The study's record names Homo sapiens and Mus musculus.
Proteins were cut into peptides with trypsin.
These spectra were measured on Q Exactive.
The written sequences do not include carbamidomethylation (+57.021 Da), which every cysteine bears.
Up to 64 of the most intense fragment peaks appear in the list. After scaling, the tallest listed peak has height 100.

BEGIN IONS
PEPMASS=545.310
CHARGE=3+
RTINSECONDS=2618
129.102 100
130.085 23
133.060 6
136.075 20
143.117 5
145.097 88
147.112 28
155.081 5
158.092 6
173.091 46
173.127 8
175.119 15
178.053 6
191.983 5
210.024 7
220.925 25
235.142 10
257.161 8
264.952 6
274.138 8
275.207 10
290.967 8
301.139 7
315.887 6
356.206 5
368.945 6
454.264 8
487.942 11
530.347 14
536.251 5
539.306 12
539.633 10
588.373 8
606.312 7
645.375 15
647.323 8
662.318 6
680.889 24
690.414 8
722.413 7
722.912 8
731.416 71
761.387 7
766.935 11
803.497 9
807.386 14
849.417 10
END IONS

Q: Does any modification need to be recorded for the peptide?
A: None to report.

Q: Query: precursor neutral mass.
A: 1632.908 Da, calculated as (m/z − 1.00728) × 3.

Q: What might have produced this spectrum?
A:
1. TATADDKKLQSSLKK | 99%

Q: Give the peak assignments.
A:
129.102 y1-H2O
130.085 y1-NH3
145.097 a2
147.112 y1
155.081 b2-H2O
173.091 b2
274.138 b3
275.207 y2
454.264 y12³⁺
530.347 y9²⁺
539.306 precursor-H2O³⁺
539.633 precursor-NH3³⁺
645.375 y11²⁺
680.889 y12²⁺
690.414 y6
722.413 y13-H2O²⁺
722.912 y13-H2O²⁺ M+1
731.416 y13²⁺
766.935 y14²⁺
803.497 y7